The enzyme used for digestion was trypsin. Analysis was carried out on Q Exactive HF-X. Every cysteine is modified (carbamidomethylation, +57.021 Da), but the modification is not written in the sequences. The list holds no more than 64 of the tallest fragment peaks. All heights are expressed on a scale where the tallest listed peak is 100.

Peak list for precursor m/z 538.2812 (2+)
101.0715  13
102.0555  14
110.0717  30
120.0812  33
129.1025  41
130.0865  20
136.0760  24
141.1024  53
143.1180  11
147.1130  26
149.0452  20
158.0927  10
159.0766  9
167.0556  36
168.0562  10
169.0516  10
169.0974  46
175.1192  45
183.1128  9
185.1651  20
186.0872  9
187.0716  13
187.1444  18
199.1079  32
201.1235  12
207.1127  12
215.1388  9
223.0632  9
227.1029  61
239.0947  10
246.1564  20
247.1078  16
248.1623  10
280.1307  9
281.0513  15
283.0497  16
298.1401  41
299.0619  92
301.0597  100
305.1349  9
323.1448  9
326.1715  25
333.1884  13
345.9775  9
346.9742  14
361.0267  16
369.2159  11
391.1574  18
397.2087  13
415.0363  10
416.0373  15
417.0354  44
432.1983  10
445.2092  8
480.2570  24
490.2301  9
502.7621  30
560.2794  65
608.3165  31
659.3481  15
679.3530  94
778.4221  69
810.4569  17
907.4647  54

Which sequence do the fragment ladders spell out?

Converting the precursor at m/z 538.2812 (2+) to neutral mass gives 1074.548 Da.

y series, reading in from the C-terminus, initial value water plus a proton (19.018):
y1 175.1192: +156.1014 = R
y2 246.1564: +71.0372 = A
y3 333.1884: +87.0320 = S
y4 480.2570: +147.0686 = F
y5 608.3165: +128.0595 = Q
y6 679.3530: +71.0365 = A
y7 778.4221: +99.0691 = V
y8 907.4647: +129.0426 = E
MH+ minus the last y ion: 168.09 = a gap (could be A + P, in either order)

With a proton (1.007) as the starting point, the b ladder from the N-terminus reads:
b2 169.0974: +168.0901 = a gap (could be A + P, in either order)
b3 298.1401: +129.0427 = E
b4 397.2087: +99.0686 = V

Reading, N- to C-terminus: (168.0901 Da)EVAQFSAR (unresolved stretches are given as masses).

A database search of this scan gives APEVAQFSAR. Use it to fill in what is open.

Gap 168.0901 -> AP (168.090)
Total: 1074.546 Da calculated, 1074.548 Da from the precursor.

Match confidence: firm, 99%
What each peak is:
mz,ion
101.07,Q immonium
102.06,E immonium
120.08,F immonium
141.10,a2
158.09,y1-NH3
169.10,b2
175.12,y1
246.16,y2
280.13,b3-H2O
298.14,b3
326.17,int. PEV
333.19,y3
369.22,a4
397.21,b4
480.26,y4
502.76,y9^2+
608.32,y5
679.35,y6
778.42,y7
907.46,y8